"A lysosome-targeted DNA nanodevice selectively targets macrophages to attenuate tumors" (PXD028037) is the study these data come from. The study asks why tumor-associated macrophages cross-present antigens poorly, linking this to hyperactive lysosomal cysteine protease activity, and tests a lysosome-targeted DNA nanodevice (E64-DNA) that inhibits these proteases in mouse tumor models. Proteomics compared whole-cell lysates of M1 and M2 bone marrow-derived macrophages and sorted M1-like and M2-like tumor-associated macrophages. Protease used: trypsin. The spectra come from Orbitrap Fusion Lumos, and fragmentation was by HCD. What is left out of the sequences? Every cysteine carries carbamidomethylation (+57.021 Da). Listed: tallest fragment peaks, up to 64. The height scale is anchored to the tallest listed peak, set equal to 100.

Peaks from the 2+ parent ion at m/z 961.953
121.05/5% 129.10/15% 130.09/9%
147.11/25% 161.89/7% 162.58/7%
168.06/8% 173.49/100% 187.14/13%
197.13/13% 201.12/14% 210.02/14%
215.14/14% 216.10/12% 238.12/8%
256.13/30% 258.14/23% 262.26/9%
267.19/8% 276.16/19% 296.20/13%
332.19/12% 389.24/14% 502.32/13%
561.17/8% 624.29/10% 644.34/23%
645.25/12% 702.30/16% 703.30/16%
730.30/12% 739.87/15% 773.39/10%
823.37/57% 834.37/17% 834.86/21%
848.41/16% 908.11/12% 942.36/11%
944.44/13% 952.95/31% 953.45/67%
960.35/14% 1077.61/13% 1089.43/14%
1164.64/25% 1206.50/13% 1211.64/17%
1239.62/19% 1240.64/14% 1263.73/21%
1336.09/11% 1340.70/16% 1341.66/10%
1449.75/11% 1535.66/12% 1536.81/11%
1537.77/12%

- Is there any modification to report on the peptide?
  No, none.

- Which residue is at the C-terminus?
  K (lysine).

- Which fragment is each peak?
  precursor-NH3++ (953.45), precursor-H2O++ (952.95), y_1 (147.11), a_3 (258.14), y_2 (276.16), y_11 (1340.70), a_6 (702.30), y_1-H2O (129.10), a_2 (201.12), y_3 (389.24), b_8 (960.35), b_10 (1206.50), y_4 (502.32), b_6 (730.30), y_1-NH3 (130.09)

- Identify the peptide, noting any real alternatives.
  {"EVGCHFDDFVTNLIEK": "99%"}

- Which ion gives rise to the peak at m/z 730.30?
  The m/z 730.30 peak is b_6, meaning the first 6 residues (EVGCHF), charge 1+.

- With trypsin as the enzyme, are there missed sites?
  No.